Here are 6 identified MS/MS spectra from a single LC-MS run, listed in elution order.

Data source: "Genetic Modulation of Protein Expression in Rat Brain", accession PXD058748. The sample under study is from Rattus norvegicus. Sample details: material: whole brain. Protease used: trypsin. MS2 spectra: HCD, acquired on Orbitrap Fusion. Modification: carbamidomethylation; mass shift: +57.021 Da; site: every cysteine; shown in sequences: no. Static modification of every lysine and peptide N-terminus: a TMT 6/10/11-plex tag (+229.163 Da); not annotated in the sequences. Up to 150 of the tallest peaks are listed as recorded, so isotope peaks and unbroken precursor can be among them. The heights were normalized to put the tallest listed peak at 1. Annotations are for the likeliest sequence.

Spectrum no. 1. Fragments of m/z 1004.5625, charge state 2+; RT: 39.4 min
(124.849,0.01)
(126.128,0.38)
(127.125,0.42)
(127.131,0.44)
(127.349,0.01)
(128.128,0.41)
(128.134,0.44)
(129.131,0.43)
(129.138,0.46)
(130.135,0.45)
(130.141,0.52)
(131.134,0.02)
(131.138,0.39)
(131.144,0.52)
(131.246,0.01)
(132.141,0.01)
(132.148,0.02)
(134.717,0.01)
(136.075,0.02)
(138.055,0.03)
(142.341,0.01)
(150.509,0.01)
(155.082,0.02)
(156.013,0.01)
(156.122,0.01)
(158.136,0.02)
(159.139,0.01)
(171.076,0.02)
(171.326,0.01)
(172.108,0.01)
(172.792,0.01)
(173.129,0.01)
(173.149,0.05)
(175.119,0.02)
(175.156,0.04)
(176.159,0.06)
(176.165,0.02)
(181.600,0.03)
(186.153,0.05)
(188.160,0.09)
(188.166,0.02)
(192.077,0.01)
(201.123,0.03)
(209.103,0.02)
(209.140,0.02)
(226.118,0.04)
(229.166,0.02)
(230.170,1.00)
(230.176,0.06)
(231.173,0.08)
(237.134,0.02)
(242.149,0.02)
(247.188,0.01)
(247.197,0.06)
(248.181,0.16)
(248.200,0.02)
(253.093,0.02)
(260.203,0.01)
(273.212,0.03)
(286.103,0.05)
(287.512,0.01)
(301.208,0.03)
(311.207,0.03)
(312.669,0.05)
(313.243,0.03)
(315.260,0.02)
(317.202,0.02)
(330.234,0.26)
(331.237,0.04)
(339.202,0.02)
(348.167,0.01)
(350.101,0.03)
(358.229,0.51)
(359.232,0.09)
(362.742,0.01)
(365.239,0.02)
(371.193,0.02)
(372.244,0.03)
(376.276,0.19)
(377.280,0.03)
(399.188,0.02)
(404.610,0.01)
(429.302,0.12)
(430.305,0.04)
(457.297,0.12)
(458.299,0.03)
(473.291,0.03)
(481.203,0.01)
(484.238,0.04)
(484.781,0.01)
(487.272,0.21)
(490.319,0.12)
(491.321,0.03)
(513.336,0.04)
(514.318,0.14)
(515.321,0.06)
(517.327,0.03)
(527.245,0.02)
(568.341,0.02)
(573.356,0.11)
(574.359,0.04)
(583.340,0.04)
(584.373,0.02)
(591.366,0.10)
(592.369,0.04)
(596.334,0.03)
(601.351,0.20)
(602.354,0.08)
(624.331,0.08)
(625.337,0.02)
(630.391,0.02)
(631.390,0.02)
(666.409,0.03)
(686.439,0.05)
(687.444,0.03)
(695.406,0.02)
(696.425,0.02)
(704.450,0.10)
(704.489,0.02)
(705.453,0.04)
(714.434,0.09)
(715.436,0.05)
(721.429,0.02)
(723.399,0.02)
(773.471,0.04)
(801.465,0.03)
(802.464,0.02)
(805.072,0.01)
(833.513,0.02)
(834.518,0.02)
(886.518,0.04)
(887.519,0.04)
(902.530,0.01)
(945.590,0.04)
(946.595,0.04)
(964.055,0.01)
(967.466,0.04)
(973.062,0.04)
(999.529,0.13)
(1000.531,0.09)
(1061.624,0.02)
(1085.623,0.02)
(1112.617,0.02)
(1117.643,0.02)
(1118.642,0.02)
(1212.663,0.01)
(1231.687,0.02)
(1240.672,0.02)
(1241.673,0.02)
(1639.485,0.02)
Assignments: 376.276 y1; 490.319 y2; 591.366 y3; 704.450 y4; 945.590 y6; 358.229 b1; 457.297 b2; 514.318 b3; 601.351 b4; 714.434 b5; 801.465 b6; 473.291 y2-NH3; 573.356 y3-H2O; 686.439 y4-H2O; 583.340 b4-H2O; 696.425 b5-H2O; 999.529 b8-CH4SO; 1112.617 b9-CH4SO; 1240.672 b10-CH4SO; 330.234 a1; 429.302 a2; 773.471 a6; 350.101 int SM[Oxidation]D; 230.170 whole tag; 126.128 reporter ion; 127.125 reporter ion; 127.131 reporter ion; 128.128 reporter ion; 128.134 reporter ion; 129.131 reporter ion; 129.138 reporter ion; 130.135 reporter ion; 130.141 reporter ion; 131.134 reporter ion; 131.138 reporter ion; 131.144 reporter ion; 132.141 reporter ion iso1; 132.148 reporter ion iso1; 231.173 whole tag iso1; 331.237 a1 iso1; 359.232 b1 iso1; 377.280 y1 iso1; 430.305 a2 iso1; 458.299 b2 iso1; 491.321 y2 iso1; 515.321 b3 iso1; 574.359 y3-H2O iso1; 592.369 y3 iso1; 602.354 b4 iso1; 687.444 y4-H2O iso1; 705.453 y4 iso1; 715.436 b5 iso1; 802.464 b6 iso1; 946.595 y6 iso1; 1000.531 b8-CH4SO iso1; 1241.673 b10-CH4SO iso1
Sequence: QVGSISM[Oxidation]DLQLTNK
ID confidence: 99%
PTMs: oxidation on M7
Elemental formula: C80[13C]8H152N20[15N]2O28S
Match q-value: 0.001
Organism: Rattus norvegicus

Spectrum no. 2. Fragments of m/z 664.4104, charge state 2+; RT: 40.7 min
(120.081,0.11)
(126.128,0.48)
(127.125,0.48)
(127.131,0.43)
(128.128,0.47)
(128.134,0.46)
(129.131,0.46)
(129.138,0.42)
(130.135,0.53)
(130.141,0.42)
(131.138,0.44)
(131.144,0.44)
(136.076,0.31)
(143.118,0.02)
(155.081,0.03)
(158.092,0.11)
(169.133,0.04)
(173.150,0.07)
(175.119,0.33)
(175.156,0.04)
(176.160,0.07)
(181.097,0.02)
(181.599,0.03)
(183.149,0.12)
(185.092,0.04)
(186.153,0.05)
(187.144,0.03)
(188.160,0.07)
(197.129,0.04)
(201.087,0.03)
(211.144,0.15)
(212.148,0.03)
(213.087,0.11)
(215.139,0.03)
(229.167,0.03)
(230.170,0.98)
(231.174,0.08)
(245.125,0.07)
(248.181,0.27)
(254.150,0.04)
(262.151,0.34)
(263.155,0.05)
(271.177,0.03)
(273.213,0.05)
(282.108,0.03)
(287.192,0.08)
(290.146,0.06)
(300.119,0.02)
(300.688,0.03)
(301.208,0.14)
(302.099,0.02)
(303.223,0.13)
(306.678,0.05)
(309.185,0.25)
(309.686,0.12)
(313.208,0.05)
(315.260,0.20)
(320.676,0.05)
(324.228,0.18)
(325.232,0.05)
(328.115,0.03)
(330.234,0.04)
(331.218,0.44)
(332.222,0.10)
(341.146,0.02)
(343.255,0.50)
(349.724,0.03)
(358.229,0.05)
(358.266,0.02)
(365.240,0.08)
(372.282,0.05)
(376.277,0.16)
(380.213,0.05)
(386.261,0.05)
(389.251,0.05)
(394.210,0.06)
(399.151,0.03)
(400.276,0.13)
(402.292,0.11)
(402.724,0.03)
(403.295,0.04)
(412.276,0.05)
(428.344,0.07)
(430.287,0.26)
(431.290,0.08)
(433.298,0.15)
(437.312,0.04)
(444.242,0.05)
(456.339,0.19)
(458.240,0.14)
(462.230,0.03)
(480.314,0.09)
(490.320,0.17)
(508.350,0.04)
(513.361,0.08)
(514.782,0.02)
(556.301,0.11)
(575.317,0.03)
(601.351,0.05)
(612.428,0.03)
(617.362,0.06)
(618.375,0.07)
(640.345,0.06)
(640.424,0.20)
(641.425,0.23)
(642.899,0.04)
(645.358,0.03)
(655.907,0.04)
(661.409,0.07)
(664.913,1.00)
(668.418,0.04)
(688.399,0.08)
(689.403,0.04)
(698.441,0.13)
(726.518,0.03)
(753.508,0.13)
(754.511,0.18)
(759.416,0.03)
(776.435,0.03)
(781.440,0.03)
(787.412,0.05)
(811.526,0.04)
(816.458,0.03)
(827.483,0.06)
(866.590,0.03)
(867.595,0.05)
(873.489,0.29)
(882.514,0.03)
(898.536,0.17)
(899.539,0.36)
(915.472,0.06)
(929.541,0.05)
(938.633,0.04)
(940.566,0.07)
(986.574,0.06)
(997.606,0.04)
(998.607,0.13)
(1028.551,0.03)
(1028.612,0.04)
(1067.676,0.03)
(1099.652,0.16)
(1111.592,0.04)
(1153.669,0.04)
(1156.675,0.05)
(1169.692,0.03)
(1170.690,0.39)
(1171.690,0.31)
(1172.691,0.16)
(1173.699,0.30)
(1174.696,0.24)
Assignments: 175.119 y1; 262.151 y2; 462.230 y4; 575.317 y5; 688.399 y6; 898.536 y8; 997.606 y9; 331.218 b1; 430.287 b2; 640.424 b4; 753.508 b5; 866.590 b6; 158.092 y1-NH3; 245.125 y2-NH3; 412.276 b2-H2O; 303.223 a1; 402.292 a2; 612.428 a4; 324.228 int PLL; 437.312 int PLLL; 508.350 int PLLLA; 230.170 whole tag; 126.128 reporter ion; 127.125 reporter ion; 127.131 reporter ion; 128.128 reporter ion; 128.134 reporter ion; 129.131 reporter ion; 129.138 reporter ion; 130.135 reporter ion; 130.141 reporter ion; 131.138 reporter ion; 131.144 reporter ion; 231.174 whole tag iso1; 263.155 y2 iso1; 325.232 int PLL iso1; 332.222 b1 iso1; 403.295 a2 iso1; 431.290 b2 iso1; 689.403 y6 iso1
Sequence: TVPLLLAESR
ID confidence: 99%
PTMs: only the fixed ones
Elemental formula: C57[13C]4H107N14[15N]O17
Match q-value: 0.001
Organism: Rattus norvegicus

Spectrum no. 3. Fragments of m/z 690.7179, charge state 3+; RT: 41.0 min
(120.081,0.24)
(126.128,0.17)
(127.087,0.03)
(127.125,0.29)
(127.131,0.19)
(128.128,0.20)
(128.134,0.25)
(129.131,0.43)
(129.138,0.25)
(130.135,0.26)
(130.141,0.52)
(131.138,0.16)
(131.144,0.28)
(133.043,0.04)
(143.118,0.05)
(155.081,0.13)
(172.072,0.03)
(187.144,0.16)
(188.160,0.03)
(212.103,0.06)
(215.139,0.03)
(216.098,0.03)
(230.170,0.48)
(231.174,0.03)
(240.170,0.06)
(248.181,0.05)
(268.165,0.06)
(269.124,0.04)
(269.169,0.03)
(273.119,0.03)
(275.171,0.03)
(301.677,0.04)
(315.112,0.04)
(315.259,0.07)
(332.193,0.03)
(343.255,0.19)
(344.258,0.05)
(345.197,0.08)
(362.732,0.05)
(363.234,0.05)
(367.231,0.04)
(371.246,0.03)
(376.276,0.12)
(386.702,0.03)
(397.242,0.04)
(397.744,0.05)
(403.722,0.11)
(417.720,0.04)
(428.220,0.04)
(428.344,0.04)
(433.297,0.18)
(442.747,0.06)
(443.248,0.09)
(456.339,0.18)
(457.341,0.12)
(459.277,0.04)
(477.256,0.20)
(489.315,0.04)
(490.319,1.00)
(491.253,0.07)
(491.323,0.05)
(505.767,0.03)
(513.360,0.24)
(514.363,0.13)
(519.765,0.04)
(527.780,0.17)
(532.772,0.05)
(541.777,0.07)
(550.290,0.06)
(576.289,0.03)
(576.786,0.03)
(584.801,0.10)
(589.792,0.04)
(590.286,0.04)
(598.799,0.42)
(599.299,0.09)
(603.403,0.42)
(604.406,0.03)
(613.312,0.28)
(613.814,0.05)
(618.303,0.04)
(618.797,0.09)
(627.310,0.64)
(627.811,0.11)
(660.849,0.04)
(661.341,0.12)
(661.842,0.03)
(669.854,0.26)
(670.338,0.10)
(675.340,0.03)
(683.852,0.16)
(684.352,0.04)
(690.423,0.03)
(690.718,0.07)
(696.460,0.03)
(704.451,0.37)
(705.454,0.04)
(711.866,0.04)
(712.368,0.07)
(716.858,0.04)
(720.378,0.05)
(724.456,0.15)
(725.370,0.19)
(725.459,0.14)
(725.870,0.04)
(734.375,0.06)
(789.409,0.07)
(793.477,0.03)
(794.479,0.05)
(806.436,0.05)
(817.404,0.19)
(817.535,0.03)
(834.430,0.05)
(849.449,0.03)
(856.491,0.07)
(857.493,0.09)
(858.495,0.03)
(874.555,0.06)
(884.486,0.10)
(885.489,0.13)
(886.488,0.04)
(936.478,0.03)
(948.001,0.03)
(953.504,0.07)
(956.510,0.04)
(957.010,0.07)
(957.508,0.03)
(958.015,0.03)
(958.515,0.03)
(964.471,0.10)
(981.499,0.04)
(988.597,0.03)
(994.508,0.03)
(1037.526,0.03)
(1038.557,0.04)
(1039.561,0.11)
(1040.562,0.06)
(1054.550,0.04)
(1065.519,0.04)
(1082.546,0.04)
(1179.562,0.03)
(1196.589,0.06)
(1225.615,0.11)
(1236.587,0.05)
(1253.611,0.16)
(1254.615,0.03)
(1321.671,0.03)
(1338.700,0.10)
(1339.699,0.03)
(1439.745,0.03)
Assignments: 376.276 y1; 433.297 y2; 490.319 y3; 603.403 y4; 704.451 y5; 817.535 y6; 874.555 y7; 988.597 y8; 345.197 b1; 834.430 b5; 417.720 b5^2+; 981.499 b6; 491.253 b6^2+; 1082.546 b7; 541.777 b7^2+; 1196.589 b8; 598.799 b8^2+; 1253.611 b9; 627.310 b9^2+; 683.852 b10^2+; 734.375 b11^2+; 613.312 b3-NH3; 670.338 b4-NH3; 817.404 b5-NH3; 964.471 b6-NH3; 1065.519 b7-NH3; 532.772 b7-H2O^2+; 1179.562 b8-NH3; 589.792 b8-H2O^2+; 590.286 b8-NH3^2+; 1236.587 b9-NH3; 618.303 b9-H2O^2+; 618.797 b9-NH3^2+; 675.340 b10-NH3^2+; 725.370 b11-H2O^2+; 806.436 a5; 953.504 a6; 1054.550 a7; 1225.615 a9; 690.718 precursor^3+; 172.072 int NG; 187.144 int LT-CO; 215.139 int LT; 216.098 int TN; 273.119 int TNG; 120.081 imm F; 230.170 whole tag; 126.128 reporter ion; 127.125 reporter ion; 127.131 reporter ion; 128.128 reporter ion; 128.134 reporter ion; 129.131 reporter ion; 129.138 reporter ion; 130.135 reporter ion; 130.141 reporter ion; 131.138 reporter ion; 131.144 reporter ion; 231.174 whole tag iso1; 491.323 y3 iso1; 599.299 b8^2+ iso1; 604.406 y4 iso1; 627.811 b9^2+ iso1; 684.352 b10^2+ iso1; 705.454 y5 iso1; 725.870 b11-H2O^2+ iso1; 1254.615 b9 iso1
Sequence: DREGFFTNGLTLGGK
ID confidence: 99%
PTMs: only the fixed ones
Elemental formula: C87[13C]8H150N22[15N]2O27
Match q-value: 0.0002
Organism: Rattus norvegicus

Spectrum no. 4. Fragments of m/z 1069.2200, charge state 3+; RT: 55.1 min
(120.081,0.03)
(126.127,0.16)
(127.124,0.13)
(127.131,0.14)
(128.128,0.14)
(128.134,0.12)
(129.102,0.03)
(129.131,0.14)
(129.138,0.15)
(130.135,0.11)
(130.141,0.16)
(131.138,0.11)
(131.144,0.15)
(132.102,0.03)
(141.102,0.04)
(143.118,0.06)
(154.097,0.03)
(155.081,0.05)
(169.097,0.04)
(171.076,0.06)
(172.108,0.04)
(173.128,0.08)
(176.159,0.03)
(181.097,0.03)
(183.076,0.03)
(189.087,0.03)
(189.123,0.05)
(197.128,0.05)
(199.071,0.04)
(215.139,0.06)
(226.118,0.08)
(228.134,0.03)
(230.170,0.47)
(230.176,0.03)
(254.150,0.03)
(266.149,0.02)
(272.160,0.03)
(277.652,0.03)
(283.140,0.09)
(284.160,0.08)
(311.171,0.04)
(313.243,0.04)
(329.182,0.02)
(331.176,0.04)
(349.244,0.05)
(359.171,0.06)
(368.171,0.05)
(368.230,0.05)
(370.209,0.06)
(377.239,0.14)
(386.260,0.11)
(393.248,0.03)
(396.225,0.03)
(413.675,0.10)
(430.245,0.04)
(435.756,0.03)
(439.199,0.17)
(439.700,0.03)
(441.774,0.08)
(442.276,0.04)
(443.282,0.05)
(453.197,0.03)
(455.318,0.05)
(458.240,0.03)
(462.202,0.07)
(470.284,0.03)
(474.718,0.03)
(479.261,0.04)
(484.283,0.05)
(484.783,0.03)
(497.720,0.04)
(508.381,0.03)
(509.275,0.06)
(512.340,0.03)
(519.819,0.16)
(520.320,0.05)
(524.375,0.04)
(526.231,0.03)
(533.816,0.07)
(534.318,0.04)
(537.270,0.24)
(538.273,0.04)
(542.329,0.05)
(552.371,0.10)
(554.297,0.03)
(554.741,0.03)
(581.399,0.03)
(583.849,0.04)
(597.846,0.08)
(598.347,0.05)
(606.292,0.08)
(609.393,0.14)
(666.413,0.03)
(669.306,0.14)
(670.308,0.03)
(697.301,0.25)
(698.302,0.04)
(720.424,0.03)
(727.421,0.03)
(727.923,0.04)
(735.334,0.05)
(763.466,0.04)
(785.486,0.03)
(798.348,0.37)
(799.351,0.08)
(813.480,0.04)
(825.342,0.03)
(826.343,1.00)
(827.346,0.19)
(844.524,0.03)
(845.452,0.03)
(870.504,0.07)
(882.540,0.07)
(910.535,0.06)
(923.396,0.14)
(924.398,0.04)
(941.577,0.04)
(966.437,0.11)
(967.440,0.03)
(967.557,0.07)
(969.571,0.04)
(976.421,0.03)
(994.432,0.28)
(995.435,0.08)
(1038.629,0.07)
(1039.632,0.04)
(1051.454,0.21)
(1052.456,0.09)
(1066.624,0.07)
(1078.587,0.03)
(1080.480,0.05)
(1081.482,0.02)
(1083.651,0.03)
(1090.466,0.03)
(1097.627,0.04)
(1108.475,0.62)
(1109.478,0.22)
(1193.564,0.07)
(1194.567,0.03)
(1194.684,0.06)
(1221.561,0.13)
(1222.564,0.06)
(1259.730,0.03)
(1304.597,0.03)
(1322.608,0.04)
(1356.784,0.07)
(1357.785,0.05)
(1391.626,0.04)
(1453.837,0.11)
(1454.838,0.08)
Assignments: 132.102 y1; 189.123 y2; 845.452 y9; 1259.730 y11; 1356.784 y12; 1453.837 y13; 727.421 y13^2+; 377.239 b1; 537.270 b2; 697.301 b3; 826.343 b4; 923.396 b5; 994.432 b6; 1051.454 b7; 1108.475 b8; 1221.561 b9; 1322.608 b10; 370.209 y4-H2O; 976.421 b6-H2O; 1090.466 b8-H2O; 1304.597 b10-H2O; 1391.626 b11-H2O; 349.244 a1; 509.275 a2; 669.306 a3; 798.348 a4; 966.437 a6; 1080.480 a8; 1193.564 a9; 141.102 int PA-CO; 155.081 int GP; 169.097 int PA; 171.076 int TS-H2O; 189.087 int TS; 197.128 int LT-H2O; 215.139 int LT; 226.118 int PAG; 228.134 int VQ; 254.150 int GLT-H2O; 272.160 int GLT; 283.140 int PAGG; 329.182 int GGLT; 359.171 int GPGF; 396.225 int PAGGL; 455.318 int PK; 458.240 int PGFGV; 512.340 int PKG; 552.371 int PPK; 609.393 int PPKG; 666.413 int PKGPG; 763.466 int PPKGPG; 813.480 int PKGPGF; 120.081 imm F; 230.170 whole tag; 126.127 reporter ion; 127.124 reporter ion; 127.131 reporter ion; 128.128 reporter ion; 128.134 reporter ion; 129.131 reporter ion; 129.138 reporter ion; 130.135 reporter ion; 130.141 reporter ion; 131.138 reporter ion; 131.144 reporter ion; 538.273 b2 iso1; 670.308 a3 iso1; 698.302 b3 iso1; 727.923 y13^2+ iso1; 799.351 a4 iso1; 827.346 b4 iso1; 924.398 b5 iso1; 967.440 a6 iso1; 995.435 b6 iso1; 1052.456 b7 iso1; 1081.482 a8 iso1; 1109.478 b8 iso1; 1194.567 a9 iso1; 1222.564 b9 iso1; 1357.785 y12 iso1; 1454.838 y13 iso1
Sequence: FCCEPAGGLTSLTEPPKGPGFGVQAGL
ID confidence: 99%
PTMs: only the fixed ones
Elemental formula: C137[13C]8H227N33[15N]2O42S2
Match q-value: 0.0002
Organism: Rattus norvegicus

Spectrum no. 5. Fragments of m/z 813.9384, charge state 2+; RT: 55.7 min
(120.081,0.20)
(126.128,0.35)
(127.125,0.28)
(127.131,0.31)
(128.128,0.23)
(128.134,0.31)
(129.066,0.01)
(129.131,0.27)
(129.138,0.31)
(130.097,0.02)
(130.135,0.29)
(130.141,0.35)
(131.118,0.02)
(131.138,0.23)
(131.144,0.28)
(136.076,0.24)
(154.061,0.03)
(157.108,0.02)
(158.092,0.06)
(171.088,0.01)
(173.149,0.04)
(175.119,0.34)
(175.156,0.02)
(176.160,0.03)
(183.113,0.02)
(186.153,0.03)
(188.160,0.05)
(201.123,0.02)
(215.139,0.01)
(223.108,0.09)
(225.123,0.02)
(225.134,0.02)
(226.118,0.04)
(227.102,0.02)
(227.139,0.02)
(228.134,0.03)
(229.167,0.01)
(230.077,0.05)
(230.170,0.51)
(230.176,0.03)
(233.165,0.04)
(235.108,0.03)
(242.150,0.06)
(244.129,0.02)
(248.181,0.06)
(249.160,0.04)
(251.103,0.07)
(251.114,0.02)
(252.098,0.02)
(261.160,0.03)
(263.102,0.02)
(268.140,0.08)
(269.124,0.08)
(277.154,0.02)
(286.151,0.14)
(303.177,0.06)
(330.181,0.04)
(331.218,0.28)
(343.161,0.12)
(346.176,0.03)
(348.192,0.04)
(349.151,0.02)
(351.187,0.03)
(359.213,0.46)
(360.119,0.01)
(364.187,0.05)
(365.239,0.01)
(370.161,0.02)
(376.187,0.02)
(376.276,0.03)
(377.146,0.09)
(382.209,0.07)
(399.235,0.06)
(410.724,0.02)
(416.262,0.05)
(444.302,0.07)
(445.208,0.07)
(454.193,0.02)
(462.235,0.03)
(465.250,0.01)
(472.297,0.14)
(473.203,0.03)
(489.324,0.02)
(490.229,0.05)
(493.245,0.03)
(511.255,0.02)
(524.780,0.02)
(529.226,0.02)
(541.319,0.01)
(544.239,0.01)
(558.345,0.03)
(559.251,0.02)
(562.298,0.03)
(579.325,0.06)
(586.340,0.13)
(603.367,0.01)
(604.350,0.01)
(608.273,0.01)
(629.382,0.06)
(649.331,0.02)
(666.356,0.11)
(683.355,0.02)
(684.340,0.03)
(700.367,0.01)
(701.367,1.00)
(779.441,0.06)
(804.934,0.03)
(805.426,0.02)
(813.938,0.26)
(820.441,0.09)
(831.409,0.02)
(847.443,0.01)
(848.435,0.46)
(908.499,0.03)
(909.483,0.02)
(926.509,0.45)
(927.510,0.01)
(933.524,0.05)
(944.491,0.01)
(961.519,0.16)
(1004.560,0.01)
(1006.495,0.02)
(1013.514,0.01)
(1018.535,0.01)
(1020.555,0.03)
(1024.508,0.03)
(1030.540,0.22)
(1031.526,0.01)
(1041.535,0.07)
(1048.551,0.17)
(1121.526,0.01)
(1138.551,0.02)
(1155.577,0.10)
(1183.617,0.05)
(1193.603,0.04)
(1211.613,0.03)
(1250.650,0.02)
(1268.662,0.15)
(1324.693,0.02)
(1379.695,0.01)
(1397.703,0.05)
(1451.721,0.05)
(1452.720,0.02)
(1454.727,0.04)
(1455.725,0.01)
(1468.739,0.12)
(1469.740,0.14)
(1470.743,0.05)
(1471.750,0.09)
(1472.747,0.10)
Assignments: 175.119 y1; 303.177 y2; 416.262 y3; 579.325 y4; 666.356 y5; 779.441 y6; 926.509 y7; 1041.535 y8; 1155.577 y9; 1268.662 y10; 359.213 b1; 472.297 b2; 586.340 b3; 701.367 b4; 848.435 b5; 961.519 b6; 1048.551 b7; 1211.613 b8; 1324.693 b9; 157.108 y1-H2O; 158.092 y1-NH3; 286.151 y2-NH3; 399.235 y3-NH3; 562.298 y4-NH3; 649.331 y5-NH3; 908.499 y7-H2O; 909.483 y7-NH3; 1024.508 y8-NH3; 1138.551 y9-NH3; 1250.650 y10-H2O; 683.355 b4-H2O; 684.340 b4-NH3; 831.409 b5-NH3; 944.491 b6-NH3; 1030.540 b7-H2O; 1031.526 b7-NH3; 1193.603 b8-H2O; 331.218 a1; 444.302 a2; 558.345 a3; 820.441 a5; 933.524 a6; 1020.555 a7; 1183.617 a8; 804.934 precursor-H2O^2+; 813.938 precursor^2+; 183.113 int IS-H2O; 201.123 int IS; 223.108 int SY-CO; 228.134 int LN; 230.077 int ND; 233.165 int FI-CO; 235.108 int DF-CO; 242.150 int LQ; 249.160 int YL-CO; 251.103 int SY; 261.160 int FI; 263.102 int DF; 277.154 int YL; 330.181 int FIS-H2O; 343.161 int LND; 346.176 int ISY-H2O; 348.192 int FIS; 364.187 int ISY; 376.187 int DFI; 377.146 int NDF; 490.229 int LNDF; 511.255 int FISY; 120.081 imm F; 136.076 imm Y; 230.170 whole tag; 126.128 reporter ion; 127.125 reporter ion; 127.131 reporter ion; 128.128 reporter ion; 128.134 reporter ion; 129.131 reporter ion; 129.138 reporter ion; 130.135 reporter ion; 130.141 reporter ion; 131.138 reporter ion; 131.144 reporter ion; 927.510 y7 iso1
Sequence: ELNDFISYLQR
ID confidence: 99%
PTMs: only the fixed ones
Elemental formula: C71[13C]4H116N17[15N]O22
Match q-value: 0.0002
Organism: Rattus norvegicus

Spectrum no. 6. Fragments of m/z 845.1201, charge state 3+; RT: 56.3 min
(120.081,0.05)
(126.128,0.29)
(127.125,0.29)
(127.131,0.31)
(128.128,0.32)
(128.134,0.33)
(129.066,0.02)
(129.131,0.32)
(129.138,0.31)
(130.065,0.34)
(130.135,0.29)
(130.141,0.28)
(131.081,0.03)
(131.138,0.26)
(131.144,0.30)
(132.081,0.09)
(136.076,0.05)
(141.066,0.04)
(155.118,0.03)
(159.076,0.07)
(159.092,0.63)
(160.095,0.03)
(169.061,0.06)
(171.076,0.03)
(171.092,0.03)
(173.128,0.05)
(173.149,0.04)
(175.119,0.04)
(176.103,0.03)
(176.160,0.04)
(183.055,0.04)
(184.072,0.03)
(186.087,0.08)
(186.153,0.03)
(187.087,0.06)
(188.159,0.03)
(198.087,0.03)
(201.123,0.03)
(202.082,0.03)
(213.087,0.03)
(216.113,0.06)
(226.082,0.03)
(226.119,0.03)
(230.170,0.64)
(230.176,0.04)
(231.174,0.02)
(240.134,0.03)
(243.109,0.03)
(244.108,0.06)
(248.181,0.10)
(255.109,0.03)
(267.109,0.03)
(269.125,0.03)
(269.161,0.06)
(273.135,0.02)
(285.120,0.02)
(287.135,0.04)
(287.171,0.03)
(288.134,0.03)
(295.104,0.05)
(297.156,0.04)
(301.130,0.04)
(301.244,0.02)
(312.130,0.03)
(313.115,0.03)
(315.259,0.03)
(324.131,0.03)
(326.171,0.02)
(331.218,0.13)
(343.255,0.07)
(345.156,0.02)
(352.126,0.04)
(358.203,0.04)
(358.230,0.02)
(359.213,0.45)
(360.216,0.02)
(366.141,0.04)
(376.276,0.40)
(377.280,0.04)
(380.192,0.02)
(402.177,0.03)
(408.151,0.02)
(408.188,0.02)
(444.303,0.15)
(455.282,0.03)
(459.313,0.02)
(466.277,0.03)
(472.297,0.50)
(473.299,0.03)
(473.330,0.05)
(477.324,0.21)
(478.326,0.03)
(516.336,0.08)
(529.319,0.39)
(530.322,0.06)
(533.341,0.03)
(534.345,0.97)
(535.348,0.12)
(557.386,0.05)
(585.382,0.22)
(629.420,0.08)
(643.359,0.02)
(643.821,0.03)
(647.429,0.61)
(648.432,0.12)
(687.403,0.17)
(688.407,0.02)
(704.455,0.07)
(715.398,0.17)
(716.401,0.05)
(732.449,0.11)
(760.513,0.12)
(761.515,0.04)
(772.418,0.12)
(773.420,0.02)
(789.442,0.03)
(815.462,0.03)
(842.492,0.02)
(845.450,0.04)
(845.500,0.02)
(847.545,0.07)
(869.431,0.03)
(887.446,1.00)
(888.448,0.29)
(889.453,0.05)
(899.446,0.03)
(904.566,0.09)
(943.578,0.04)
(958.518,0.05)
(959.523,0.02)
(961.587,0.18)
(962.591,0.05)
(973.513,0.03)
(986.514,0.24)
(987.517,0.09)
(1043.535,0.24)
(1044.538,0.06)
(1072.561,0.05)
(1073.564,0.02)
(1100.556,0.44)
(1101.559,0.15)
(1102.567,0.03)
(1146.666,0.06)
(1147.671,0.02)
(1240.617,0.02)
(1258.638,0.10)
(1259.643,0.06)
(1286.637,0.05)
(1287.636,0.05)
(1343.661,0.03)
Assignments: 376.276 y1; 477.324 y2; 534.345 y3; 647.429 y4; 760.513 y5; 847.545 y6; 904.566 y7; 961.587 y8; 1146.666 y10; 359.213 b1; 472.297 b2; 529.319 b3; 715.398 b4; 772.418 b5; 887.446 b6; 986.514 b7; 1043.535 b8; 1100.556 b9; 1286.637 b10; 459.313 y2-H2O; 516.336 y3-H2O; 629.420 y4-H2O; 943.578 y8-H2O; 869.431 b6-H2O; 331.218 a1; 444.303 a2; 687.403 a4; 958.518 a7; 1072.561 a9; 1258.638 a10; 131.081 int TG-CO; 141.066 int TG-H2O; 159.076 int TG; 173.128 int SI-CO; 184.072 int GGS-H2O; 186.087 int GQ; 201.123 int SI; 202.082 int GGS; 216.113 int GW-CO; 243.109 int GQG; 244.108 int GW; 269.125 int TGQ-H2O; 287.135 int TGQ; 288.134 int WT; 301.130 int GWG; 345.156 int GWT; 402.177 int GGWT; 159.092 imm W; 230.170 whole tag; 126.128 reporter ion; 127.125 reporter ion; 127.131 reporter ion; 128.128 reporter ion; 128.134 reporter ion; 129.131 reporter ion; 129.138 reporter ion; 130.135 reporter ion; 130.141 reporter ion; 131.138 reporter ion; 131.144 reporter ion; 160.095 imm W iso1; 231.174 whole tag iso1; 360.216 b1 iso1; 377.280 y1 iso1; 473.299 b2 iso1; 478.326 y2 iso1; 530.322 b3 iso1; 535.348 y3 iso1; 648.432 y4 iso1; 688.407 a4 iso1; 716.401 b4 iso1; 761.515 y5 iso1; 773.420 b5 iso1; 888.448 b6 iso1; 889.453 b6 iso2; 959.523 a7 iso1; 962.591 y8 iso1; 987.517 b7 iso1; 1044.538 b8 iso1; 1073.564 a9 iso1; 1101.559 b9 iso1; 1102.567 b9 iso2; 1147.671 y10 iso1; 1259.643 a10 iso1; 1287.636 b10 iso1
Sequence: EIGWGDVGGWTGQGGSILGTK
ID confidence: 99%
PTMs: only the fixed ones
Elemental formula: C108[13C]8H179N27[15N]2O34
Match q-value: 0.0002
Organism: Rattus norvegicus